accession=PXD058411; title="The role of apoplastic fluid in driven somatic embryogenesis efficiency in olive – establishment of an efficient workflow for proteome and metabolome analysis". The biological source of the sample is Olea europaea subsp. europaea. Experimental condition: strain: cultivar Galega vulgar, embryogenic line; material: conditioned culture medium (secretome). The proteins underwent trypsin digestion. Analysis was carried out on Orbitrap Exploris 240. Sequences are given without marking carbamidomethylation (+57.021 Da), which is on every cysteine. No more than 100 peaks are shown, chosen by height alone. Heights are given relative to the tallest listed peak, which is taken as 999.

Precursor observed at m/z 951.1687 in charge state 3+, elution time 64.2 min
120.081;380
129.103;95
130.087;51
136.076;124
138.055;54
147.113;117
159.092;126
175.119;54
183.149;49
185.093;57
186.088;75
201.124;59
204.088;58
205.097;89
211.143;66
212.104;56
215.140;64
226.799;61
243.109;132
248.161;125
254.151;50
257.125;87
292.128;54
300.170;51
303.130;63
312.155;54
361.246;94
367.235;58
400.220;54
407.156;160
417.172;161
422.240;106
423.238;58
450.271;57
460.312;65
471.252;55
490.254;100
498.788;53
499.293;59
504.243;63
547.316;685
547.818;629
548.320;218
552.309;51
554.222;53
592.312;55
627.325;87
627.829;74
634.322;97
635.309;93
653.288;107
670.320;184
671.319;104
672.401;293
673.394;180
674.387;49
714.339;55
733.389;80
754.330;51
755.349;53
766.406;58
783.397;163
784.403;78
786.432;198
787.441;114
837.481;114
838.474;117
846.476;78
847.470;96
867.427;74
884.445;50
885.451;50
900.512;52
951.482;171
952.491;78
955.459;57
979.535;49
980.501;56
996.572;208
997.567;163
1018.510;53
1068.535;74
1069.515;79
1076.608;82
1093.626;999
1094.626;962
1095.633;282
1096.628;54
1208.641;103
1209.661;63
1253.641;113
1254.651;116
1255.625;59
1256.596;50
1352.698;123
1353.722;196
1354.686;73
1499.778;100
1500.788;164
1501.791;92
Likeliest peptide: SSQNPGVITIANAVFGSDPPINPDVLTK [confident, 99%]
Modifications: none; Calculated mass: 2850.4763 Da; Error: +2.8 ppm; Bonds covered: 18 of 27; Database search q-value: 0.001; Observed mass: 2850.484 Da; Order taken from the database: S1-Q3, P5-V7, I10-A13, G16-S17, P23-D24
Interpreted peaks: y1 at 147.11 | y2 at 248.16 | y3 at 361.25 | y4 at 460.31 | y6 at 672.40 | y7 at 786.43 | y8^2 at 450.27 | y9 at 996.57 | y9^2 at 498.79 | y10 at 1093.63 | y10^2 at 547.32 | y11 at 1208.64 | b3 at 303.13 | b4 at 417.17 | b7 at 670.32 | b8 at 783.40 | b9 at 884.45 | b13 at 1253.64 | b14 at 1352.70 | b15 at 1499.78 | y1-H2O at 129.10 | y1-NH3 at 130.09 | y10-NH3 at 1076.61 | y24-NH3^2 at 1209.66 | b6-NH3 at 554.22 | b7-NH3 at 653.29 | b9-NH3 at 867.43 | b10-H2O at 979.54 | b10-NH3 at 980.50 | int(PI-CO) at 183.15 | int(AN) at 186.09 | int(FG) at 205.10 | int(PI) at 211.14 | int(NP) at 212.10 | int(IT) at 215.14 | int(QN) at 243.11 | int(PGV) at 254.15 | int(ANA) at 257.13 | int(FGS) at 292.13 | int(PDV) at 312.16 | int(PGVI) at 367.24 | int(TIAN) at 400.22 | int(FGSD) at 407.16 | int(PPIN) at 422.24 | int(PPINPD) at 634.32 | imm. F at 120.08 | y9^2 iso1 at 499.29 | y10^2 iso1 at 547.82 | y10^2 iso2 at 548.32 | b7 iso1 at 671.32 | b8 iso1 at 784.40 | y7 iso1 at 787.44 | b9 iso1 at 885.45 | y9 iso1 at 997.57 | y10 iso1 at 1094.63 | y10 iso2 at 1095.63 | y10 iso3 at 1096.63 | b13 iso1 at 1254.65 | b15 iso1 at 1500.79 | b15 iso2 at 1501.79